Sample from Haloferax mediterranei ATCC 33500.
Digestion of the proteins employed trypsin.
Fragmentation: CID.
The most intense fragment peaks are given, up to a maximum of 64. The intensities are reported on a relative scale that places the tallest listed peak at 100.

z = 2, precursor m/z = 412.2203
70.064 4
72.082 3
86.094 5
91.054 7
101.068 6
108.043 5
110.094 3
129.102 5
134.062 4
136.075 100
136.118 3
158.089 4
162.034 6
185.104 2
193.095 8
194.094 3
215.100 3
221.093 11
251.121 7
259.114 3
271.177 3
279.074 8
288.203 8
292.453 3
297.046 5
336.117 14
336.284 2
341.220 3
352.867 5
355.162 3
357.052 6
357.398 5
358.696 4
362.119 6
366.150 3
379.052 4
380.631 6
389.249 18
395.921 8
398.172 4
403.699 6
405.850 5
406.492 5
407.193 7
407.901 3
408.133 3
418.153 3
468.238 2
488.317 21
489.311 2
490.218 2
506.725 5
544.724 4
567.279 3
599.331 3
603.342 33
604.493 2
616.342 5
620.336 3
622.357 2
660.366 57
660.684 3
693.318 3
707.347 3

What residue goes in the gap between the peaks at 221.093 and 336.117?
Gap of 115.024 observed, consistent with residue mass 115.027 for aspartate (D).

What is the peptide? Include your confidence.
YGDVTIR, 99%

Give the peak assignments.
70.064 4 none
72.082 3 immonium V
86.094 5 none
91.054 7 none
101.068 6 none
108.043 5 none
110.094 3 none
129.102 5 none
134.062 4 none
136.075 100 immonium Y
136.118 3 none
158.089 4 y1-NH3+
162.034 6 none
185.104 2 none
193.095 8 a2+
194.094 3 none
215.100 3 internal DV
221.093 11 b2+
251.121 7 none
259.114 3 none
271.177 3 y2-NH3+
279.074 8 none
288.203 8 y2+
292.453 3 none
297.046 5 none
336.117 14 b3+
336.284 2 none
341.220 3 none
352.867 5 none
355.162 3 none
357.052 6 none
357.398 5 none
358.696 4 none
362.119 6 none
366.150 3 none
379.052 4 none
380.631 6 none
389.249 18 y3+
395.921 8 none
398.172 4 none
403.699 6 p-NH3++
405.850 5 none
406.492 5 none
407.193 7 none
407.901 3 none
408.133 3 none
418.153 3 none
468.238 2 none
488.317 21 y4+
489.311 2 none
490.218 2 none
506.725 5 none
544.724 4 none
567.279 3 none
599.331 3 none
603.342 33 y5+
604.493 2 none
616.342 5 none
620.336 3 none
622.357 2 none
660.366 57 y6+
660.684 3 none
693.318 3 none
707.347 3 none

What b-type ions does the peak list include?
b2 and b3.